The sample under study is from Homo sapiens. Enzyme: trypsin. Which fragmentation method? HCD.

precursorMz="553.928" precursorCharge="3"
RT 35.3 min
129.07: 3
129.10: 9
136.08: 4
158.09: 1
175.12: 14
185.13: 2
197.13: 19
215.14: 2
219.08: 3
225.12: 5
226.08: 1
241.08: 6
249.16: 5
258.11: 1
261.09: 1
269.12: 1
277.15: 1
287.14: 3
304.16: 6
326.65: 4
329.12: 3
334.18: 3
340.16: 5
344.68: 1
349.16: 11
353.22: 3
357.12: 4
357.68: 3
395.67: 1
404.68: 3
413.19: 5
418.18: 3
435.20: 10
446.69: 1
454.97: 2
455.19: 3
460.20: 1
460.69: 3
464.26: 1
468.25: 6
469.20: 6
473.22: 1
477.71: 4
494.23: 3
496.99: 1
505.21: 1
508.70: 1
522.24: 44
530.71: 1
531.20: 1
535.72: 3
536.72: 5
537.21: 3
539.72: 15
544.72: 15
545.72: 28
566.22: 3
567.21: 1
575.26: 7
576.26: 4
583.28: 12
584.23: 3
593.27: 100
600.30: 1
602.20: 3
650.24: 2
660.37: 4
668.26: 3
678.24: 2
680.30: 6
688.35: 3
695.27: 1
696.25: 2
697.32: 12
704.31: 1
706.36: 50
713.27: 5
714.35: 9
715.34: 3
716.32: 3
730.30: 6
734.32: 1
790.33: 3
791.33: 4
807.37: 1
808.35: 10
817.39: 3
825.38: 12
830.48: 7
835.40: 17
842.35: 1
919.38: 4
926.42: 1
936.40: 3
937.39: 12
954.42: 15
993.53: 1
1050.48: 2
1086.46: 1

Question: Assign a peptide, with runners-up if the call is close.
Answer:
#1 (pyro)-QIKDDNQEIASMER [99%]

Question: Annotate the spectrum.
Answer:
y1-NH3 158.09
y1 175.12
internal IA 185.13
a2 197.13
internal SM 219.08
b2 225.12
internal QE 258.11
internal ME 261.09
y2-NH3 287.14
y2 304.16
b6-H2O++ 340.16
y6-H2O++ 344.68
b6++ 349.16
b3 353.22
b7-NH3++ 404.68
b7++ 413.19
y3-NH3 418.18
y3 435.20
b4 468.25
b8-NH3++ 469.20
b8++ 477.71
y4-NH3 505.21
y4 522.24
y5-H2O 575.26
b5 583.28
y5 593.27
b6-NH3 680.30
y6-H2O 688.35
b6 697.32
y6 706.36
b7-H2O 807.37
b7-NH3 808.35
y7-H2O 817.39
b7 825.38
y7 835.40
a8 926.42
b8-H2O 936.40
b8-NH3 937.39
b8 954.42
b9-NH3 1050.48

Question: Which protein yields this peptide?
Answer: Intraflagellar transport protein 74 homolog (IFT74, Q96LB3), residues 311 to 324.